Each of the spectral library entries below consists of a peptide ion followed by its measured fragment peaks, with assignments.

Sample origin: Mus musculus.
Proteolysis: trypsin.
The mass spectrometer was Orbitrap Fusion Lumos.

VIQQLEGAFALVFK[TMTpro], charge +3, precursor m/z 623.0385
  [110.071]=2
  [120.081]=40 = imm. F
  [136.076]=3
  [157.133]=2 = AL-CO internal
  [159.092]=1
  [173.149]=1
  [175.119]=2
  [183.149]=1
  [185.128]=2 = AL internal
  [185.165]=11 = a2
  [191.118]=1 = AF-CO internal
  [197.128]=1
  [207.113]=1
  [212.103]=2
  [213.087]=1
  [213.160]=4 = b2
  [219.113]=2 = AF internal
  [219.149]=3
  [225.123]=1 = LE-H2O internal
  [227.103]=1
  [230.170]=10
  [232.177]=1
  [239.114]=2
  [240.098]=2
  [242.150]=3 = IQ internal
  [243.134]=2 = LE internal
  [257.124]=6 = QQ internal
  [277.119]=1
  [300.156]=2 = LEG internal
  [305.215]=10 = intact tag
  [323.225]=3
  [325.187]=2
  [341.219]=5 = b3
  [347.172]=2 = GAFA internal
  [353.182]=4 = QLE-H2O internal
  [370.209]=6 = IQQ internal
  [371.193]=2 = QLE internal
  [387.166]=1
  [388.289]=7
  [392.246]=2
  [411.187]=2
  [418.299]=3
  [451.320]=66 = y1
  [452.248]=2 = b4-NH3
  [458.203]=2
  [469.277]=5 = b4
  [470.257]=2
  [476.214]=2
  [481.241]=2
  [482.225]=4
  [483.293]=2 = IQQL internal
  [499.251]=4 = QQLE internal
  [508.342]=3
  [521.290]=3
  [539.246]=2
  [547.340]=1
  [548.376]=2
  [556.272]=1
  [564.404]=3
  [581.292]=2
  [582.361]=5 = b5
  [597.386]=2
  [598.389]=100 = y2
  [610.283]=4
  [612.335]=2
  [627.309]=3
  [629.294]=2
  [669.357]=1
  [688.366]=2
  [694.376]=1 = b6-NH3
  [697.457]=25 = y3
  [709.359]=1
  [711.403]=5 = b6
  [717.357]=1
  [726.378]=3
  [740.393]=3
  [757.353]=2
  [768.425]=9 = b7
  [774.378]=3
  [794.441]=2
  [810.541]=5 = y4
  [811.468]=2 = a8
  [821.451]=2 = b8-H2O
  [822.439]=4 = b8-NH3
  [828.393]=2
  [836.416]=2
  [839.462]=29 = b8
  [845.415]=3
  [854.427]=2
  [873.447]=1
  [881.578]=2 = y5
  [887.462]=2
  [905.452]=2
  [944.482]=2
  [958.501]=2
  [969.512]=2 = b9-NH3
  [986.530]=12 = b9
  [1040.547]=1 = b10-NH3
  [1057.566]=7 = b10
  [1711.850]=2
Match probability: 99%